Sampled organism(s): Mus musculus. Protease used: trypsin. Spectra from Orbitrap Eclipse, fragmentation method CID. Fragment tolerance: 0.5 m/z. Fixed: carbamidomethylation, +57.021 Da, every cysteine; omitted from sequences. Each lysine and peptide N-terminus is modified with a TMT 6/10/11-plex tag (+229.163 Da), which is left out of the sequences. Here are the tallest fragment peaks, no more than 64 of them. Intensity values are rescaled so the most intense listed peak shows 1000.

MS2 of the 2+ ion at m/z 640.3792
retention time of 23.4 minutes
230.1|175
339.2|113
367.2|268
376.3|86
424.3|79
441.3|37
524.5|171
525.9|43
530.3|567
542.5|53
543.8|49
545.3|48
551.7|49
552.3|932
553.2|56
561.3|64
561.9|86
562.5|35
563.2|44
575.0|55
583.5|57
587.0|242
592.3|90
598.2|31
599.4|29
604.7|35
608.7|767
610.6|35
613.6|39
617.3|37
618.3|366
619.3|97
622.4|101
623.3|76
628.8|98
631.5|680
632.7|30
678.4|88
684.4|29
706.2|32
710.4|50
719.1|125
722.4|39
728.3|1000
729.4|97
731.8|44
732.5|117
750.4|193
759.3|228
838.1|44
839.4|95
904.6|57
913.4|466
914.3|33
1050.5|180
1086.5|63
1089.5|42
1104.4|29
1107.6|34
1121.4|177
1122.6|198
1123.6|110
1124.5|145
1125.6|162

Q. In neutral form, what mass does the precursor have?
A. Neutral mass: 1278.744 Da; formula: (m/z − 1.00728) × 2.

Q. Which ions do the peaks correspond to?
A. 728.3 -> y5 | 552.3 -> b3 | 530.3 -> y3 | 913.4 -> y7 | 367.2 -> b1 | 750.4 -> b5 | 339.2 -> a1 | 729.4 -> y5 isotope | 839.4 -> y6-NH3 | 376.3 -> y1 | 424.3 -> b2 | 904.6 -> b7 | 553.2 -> b3 isotope | 710.4 -> y5-H2O | 722.4 -> a5 | 914.3 -> y7 isotope

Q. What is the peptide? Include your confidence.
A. HGQPTPGK
ID confidence: 99%

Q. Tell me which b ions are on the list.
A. b1, b2, b3, b5 and b7.

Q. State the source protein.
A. WASH complex subunit 2 (Washc2, Q6PGL7), residues 424 to 431.